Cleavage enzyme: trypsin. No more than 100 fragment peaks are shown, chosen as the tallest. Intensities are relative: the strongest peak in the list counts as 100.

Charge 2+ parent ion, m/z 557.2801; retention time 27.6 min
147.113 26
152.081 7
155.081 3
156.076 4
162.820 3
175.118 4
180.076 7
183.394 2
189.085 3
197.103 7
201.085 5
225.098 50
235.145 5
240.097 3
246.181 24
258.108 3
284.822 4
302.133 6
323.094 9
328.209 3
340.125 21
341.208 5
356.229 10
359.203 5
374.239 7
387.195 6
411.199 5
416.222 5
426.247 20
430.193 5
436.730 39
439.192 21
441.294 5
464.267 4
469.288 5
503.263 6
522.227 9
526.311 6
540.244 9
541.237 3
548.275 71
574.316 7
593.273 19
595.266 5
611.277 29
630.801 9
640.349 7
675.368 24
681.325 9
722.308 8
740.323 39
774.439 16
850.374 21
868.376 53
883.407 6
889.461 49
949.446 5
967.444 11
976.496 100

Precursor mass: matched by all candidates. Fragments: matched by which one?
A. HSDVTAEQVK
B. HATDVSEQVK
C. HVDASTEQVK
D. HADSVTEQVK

Final answer: A, HSDVTAEQVK. Matched b and y ions by option: 16 for A, 8 for B, 8 for C and 8 for D.

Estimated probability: 0.99
Peak assignments:
y9: 976.496
p-H2O²⁺: 548.275
b8: 868.376
b2: 225.098
y8: 889.461
b7: 740.323
b6: 611.277
y1: 147.113
y6: 675.368
y2: 246.181
b3: 340.125
b4: 439.192
b8-H2O: 850.374
b6-H2O: 593.273
y7: 774.439
b9: 967.444
y3-H2O: 356.229
b5-H2O: 522.227
b5: 540.244
b7-H2O: 722.308
y5: 574.316
a2: 197.103
y3: 374.239
int(SDV): 302.133
int(TAEQ): 430.193
b9-H2O: 949.446
a4: 411.199
int(AE): 201.085
int(EQ): 258.108
int(EQ-H2O): 240.097